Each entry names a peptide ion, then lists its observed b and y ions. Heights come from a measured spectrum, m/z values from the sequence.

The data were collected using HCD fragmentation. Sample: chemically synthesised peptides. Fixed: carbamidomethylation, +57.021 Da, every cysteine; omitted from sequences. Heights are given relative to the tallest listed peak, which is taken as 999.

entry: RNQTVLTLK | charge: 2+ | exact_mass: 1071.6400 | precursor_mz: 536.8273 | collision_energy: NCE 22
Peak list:
147.113|773 (y1)
260.197|557 (y2)
300.167|63 (b5++)
356.709|66 (b6++)
361.245|372 (y3)
407.233|355 (b7++)
463.775|60 (b8++)
474.329|176 (y4)
599.326|263 (b5)
712.410|430 (b6)
813.458|804 (b7)
916.546|62 (y8)
926.542|999 (b8)

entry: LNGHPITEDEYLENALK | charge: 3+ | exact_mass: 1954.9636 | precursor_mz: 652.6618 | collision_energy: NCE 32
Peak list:
147.113|298 (y1)
228.134|172 (b2)
260.197|168 (y2)
331.234|140 (y3)
344.205|63 (y6++)
367.203|19 (b7++)
422.215|349 (b4)
425.737|47 (y7++)
445.277|271 (y4)
489.238|134 (b9++)
519.267|100 (b5)
553.759|48 (b10++)
574.320|917 (y5)
612.293|46 (y10++)
632.352|236 (b6)
635.291|89 (b11++)
687.404|999 (y6)
719.359|40 (y12++)
733.399|120 (b7)
767.885|22 (y13++)
850.467|559 (y7)
862.442|118 (b8)
921.947|47 (y16++)
977.469|294 (b9)
979.509|154 (y8)
1094.536|142 (y9)
1106.511|477 (b10)
1223.579|35 (y10)
1269.575|127 (b11)
1324.627|30 (y11)
1534.764|68 (y13)

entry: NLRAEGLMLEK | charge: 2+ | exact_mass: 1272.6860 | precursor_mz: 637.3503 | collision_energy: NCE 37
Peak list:
147.113|568 (y1)
228.134|50 (b2)
276.155|214 (y2)
384.235|58 (b3)
389.239|225 (y3)
455.272|35 (b4)
520.280|57 (y4)
584.315|142 (b5)
641.337|222 (b6)
754.421|775 (b7)
885.461|999 (b8)
890.465|27 (y8)
998.545|252 (b9)
1127.588|161 (b10)

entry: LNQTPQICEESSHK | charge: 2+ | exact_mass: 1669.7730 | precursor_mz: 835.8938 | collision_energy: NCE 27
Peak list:
228.134|78 (b2)
284.172|21 (y2)
356.193|142 (b3)
457.241|303 (b4)
458.236|71 (y4)
587.278|49 (y5)
607.777|253 (y10++)
658.301|90 (y11++)
682.352|13 (b6)
716.321|39 (y6)
722.330|100 (y12++)
762.841|37 (b13++)
779.352|81 (y13++)
795.436|20 (b7)
876.352|185 (y7)
989.436|77 (y8)
1117.494|19 (y9)
1214.547|999 (y10)
1315.595|155 (y11)

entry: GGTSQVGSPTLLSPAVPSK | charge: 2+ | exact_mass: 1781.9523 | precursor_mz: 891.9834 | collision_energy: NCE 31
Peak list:
115.050|3 (b2)
147.113|71 (y1)
216.098|175 (b3)
234.145|108 (y2)
303.130|41 (b4)
331.198|999 (y3)
430.266|69 (y4)
431.188|76 (b5)
501.303|11 (y5)
530.257|84 (b6)
555.332|23 (y11++)
587.278|21 (b7)
598.356|415 (y6)
674.310|54 (b8)
685.388|239 (y7)
740.922|17 (y15++)
798.472|83 (y8)
872.411|10 (b10)
911.556|36 (y9)
985.495|20 (b11)
1012.604|20 (y10)
1098.579|22 (b12)
1109.656|374 (y11)
1185.611|18 (b13)
1196.688|95 (y12)
1253.710|438 (y13)
1352.778|145 (y14)
1452.769|22 (b16)
1480.837|15 (y15)

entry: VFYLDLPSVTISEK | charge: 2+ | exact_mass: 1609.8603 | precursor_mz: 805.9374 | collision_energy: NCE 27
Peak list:
147.113|10 (y1)
247.144|403 (b2)
276.155|8 (y2)
363.187|76 (y3)
382.213|2 (y7++)
410.207|319 (b3)
430.740|9 (y8++)
476.271|38 (y4)
487.282|6 (y9++)
523.292|42 (b4)
577.319|74 (y5)
601.337|4 (y11++)
638.318|138 (b5)
676.388|17 (y6)
682.869|27 (y12++)
751.403|72 (b6)
756.403|7 (y13++)
763.420|37 (y7)
848.455|3 (b7)
860.472|999 (y8)
973.556|211 (y9)
1034.556|3 (b9)
1088.583|474 (y10)
1135.603|2 (b10)
1201.667|244 (y11)
1364.731|215 (y12)
1511.799|8 (y13)

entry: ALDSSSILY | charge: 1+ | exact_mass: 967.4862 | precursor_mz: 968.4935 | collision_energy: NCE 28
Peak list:
182.081|18 (y1)
185.128|198 (b2)
295.165|260 (y2)
300.155|389 (b3)
387.187|561 (b4)
408.249|32 (y3)
474.219|292 (b5)
495.281|35 (y4)
561.251|999 (b6)
582.313|10 (y5)
669.345|13 (y6)
674.336|799 (b7)
787.420|236 (b8)

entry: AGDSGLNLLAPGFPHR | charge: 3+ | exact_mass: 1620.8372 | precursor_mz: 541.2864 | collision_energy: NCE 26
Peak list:
129.066|74 (b2)
175.119|35 (y1)
205.119|8 (y3++)
244.093|66 (b3)
278.653|5 (y4++)
331.125|33 (b4)
355.690|688 (y6++)
388.146|9 (b5)
391.209|123 (y7++)
409.231|239 (y3)
447.751|21 (y8++)
501.230|21 (b6)
504.293|8 (y9++)
556.299|56 (y4)
561.314|8 (y10++)
613.320|131 (y5)
615.273|89 (b7)
617.856|27 (y11++)
646.367|39 (y12++)
689.883|47 (y13++)
710.373|999 (y6)
728.357|260 (b8)
747.397|52 (y14++)
775.907|51 (y15++)
781.410|380 (y7)
841.441|106 (b9)
894.494|130 (y8)
912.479|52 (b10)
1007.578|21 (y9)
1066.553|7 (b12)
1121.621|17 (y10)

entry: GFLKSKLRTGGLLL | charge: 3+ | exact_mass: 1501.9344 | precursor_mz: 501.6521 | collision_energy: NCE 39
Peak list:
132.102|999 (y1)
205.097|468 (b2)
245.186|179 (y2)
318.181|79 (b3)
446.276|24 (b4)
533.308|60 (b5)
544.832|30 (b10++)
573.343|387 (b11++)
629.885|358 (b12++)
649.930|24 (y12++)
686.427|32 (b13++)
1145.679|122 (b11)
1258.763|84 (b12)